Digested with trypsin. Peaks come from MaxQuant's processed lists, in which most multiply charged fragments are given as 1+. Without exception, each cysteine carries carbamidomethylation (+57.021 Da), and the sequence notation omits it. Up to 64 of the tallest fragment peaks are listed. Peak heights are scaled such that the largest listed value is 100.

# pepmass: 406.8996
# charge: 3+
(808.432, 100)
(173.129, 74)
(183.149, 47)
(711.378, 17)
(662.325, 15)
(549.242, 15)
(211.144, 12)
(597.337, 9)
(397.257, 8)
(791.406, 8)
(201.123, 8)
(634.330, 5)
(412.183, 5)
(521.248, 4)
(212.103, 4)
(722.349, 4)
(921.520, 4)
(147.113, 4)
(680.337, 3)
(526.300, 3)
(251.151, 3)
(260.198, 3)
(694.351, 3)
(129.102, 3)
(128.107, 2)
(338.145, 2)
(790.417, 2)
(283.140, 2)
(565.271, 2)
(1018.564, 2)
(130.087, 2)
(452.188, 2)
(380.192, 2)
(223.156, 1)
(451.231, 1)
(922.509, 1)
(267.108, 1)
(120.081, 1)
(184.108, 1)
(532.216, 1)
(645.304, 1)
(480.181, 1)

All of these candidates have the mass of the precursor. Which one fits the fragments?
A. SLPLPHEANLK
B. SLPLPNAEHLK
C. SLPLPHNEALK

Answer: B

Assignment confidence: 99%
Fragment matches:
ion	m/z
y(1)	147.11
y(2)	260.20
y(3)	397.26
y(4)	526.30
y(5)	597.34
y(6)	711.38
y(7)	808.43
y(8)	921.52
y(9)	1018.56
b(2)	201.12
y(1)-H2O	129.10
y(1)-NH3	130.09
y(6)-NH3	694.35
y(7)-H2O	790.42
y(7)-NH3	791.41
a(2)	173.13
LP-CO internal	183.15
PN-CO internal	184.11
LP internal	211.14
PN internal	212.10
HL-CO internal	223.16
HL internal	251.15
EH internal	267.11
PNA internal	283.14
AEH internal	338.15
EHL internal	380.19
PNAE internal	412.18
AEHL internal	451.23
NAEH internal	452.19
PNAEH internal	549.24
PNAEHL internal	662.33